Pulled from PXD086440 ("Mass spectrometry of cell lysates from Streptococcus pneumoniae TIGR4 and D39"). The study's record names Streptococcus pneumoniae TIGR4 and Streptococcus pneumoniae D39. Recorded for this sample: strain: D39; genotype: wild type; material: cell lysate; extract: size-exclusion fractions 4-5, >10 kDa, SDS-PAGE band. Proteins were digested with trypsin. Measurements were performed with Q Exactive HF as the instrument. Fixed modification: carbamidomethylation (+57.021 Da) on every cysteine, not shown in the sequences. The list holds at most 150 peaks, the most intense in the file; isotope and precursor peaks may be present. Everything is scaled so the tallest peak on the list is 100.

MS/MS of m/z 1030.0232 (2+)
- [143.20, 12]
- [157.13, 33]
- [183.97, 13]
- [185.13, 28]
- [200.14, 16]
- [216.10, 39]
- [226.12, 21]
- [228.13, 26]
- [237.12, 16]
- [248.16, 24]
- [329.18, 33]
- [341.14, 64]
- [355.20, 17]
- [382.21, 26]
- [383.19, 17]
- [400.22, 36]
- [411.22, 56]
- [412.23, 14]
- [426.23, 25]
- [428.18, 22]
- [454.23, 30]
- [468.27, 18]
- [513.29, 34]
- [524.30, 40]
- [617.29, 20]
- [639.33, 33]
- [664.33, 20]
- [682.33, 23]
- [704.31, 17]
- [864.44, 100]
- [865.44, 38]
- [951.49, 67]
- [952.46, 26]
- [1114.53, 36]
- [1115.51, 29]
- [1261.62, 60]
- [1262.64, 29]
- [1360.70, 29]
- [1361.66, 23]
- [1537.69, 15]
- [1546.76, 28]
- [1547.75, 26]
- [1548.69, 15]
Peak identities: 864.44: y7, 951.49: y8, 341.14: int PQD, 1261.62: y10, 411.22: y3, 524.30: y4, 216.10: int TN, 865.44: y7 iso1, 1114.53: y9, 400.22: b4, 513.29: b5, 329.18: int LTN, 639.33: y5, 157.13: a2, 454.23: int PQDI, 1360.70: y11, 185.13: b2, 1546.76: y13, 1547.75: y13 iso1, 382.21: b4-H2O, 228.13: int NL, 248.16: y2, 682.33: b7-NH3, 428.18: int SPQD, 226.12: int PQ, 617.29: int PQDIY, 383.19: b4-NH3
Best match: ALTNLGEVFYSPQDIYTK
Certainty: 99%
Modifications: none; Molecular formula: C95H143N21O30; Precursor error: +0.4 ppm; Explained intensity: 76%; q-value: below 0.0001; Protein match: Oligoendopeptidase F, putative (SPD_1571, A0A0H2ZPT7); Species: Streptococcus pneumoniae